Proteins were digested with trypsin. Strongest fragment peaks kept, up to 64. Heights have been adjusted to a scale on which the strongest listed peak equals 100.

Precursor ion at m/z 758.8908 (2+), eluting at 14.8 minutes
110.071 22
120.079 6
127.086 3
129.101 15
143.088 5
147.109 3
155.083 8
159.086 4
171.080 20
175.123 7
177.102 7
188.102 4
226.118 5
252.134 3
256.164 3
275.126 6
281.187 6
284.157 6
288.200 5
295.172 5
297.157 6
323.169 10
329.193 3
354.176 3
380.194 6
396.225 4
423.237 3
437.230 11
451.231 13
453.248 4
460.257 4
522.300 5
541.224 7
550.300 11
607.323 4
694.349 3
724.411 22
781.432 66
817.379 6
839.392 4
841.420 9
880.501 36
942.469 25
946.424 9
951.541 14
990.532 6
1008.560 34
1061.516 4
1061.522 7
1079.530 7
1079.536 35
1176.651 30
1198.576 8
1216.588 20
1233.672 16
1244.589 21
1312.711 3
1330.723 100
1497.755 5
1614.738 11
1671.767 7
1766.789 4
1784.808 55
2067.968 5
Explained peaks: 1330.72 is y16 | 781.43 is y9 | 880.50 is y10 | 1008.56 is y12 | 1176.65 is y14 | 724.41 is y8 | 1233.67 is y15 | 951.54 is y11 | 451.23 is PGPAGA internal | 323.17 is PGPA internal | 380.19 is PGPAG internal | 297.16 is PAGA internal | 226.12 is GPA internal | 396.23 is PAGAV internal | 453.25 is PAGAVG internal | 252.13 is PGP internal | 329.19 is y3
Sequence: GEPGPAGAVGPAGAVGPR [very likely, 90%]
PTMs: none
Formula: C65H105N21O21
Calculated monoisotopic mass: 1515.7794 Da
Error: -8.1 ppm
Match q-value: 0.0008
Measured neutral mass: 1515.767 Da